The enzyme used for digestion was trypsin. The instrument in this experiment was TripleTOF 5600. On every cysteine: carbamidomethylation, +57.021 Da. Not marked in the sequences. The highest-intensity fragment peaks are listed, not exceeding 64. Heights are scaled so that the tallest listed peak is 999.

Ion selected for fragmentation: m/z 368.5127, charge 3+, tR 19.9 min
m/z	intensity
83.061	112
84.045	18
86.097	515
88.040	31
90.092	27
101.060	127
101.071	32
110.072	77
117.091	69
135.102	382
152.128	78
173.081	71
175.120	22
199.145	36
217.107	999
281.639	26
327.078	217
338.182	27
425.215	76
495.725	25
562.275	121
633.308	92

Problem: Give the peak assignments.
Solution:
84.045: imm(Q-NH3)
86.097: imm(L/I)
88.040: imm(D)
101.071: imm(Q)
110.072: imm(H)
175.120: y1
281.639: y4++
338.182: y2
425.215: y3
495.725: y8++
562.275: y4
633.308: y5

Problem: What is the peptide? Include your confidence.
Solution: LDNQAHSYR
Match probability: 0.99
Other candidates: nothing close

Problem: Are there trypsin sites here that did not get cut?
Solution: No missed cleavages.

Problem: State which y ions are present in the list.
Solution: y1, y2, y3, y4, y5 and y8.

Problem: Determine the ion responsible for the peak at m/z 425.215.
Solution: The peak at m/z 425.215 is assigned to y3, which represents the last 3 residues (SYR), charge 1+.

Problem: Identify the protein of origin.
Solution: Major outer membrane lipoprotein Lpp (lpp, A6TAE1), residues 69 to 77.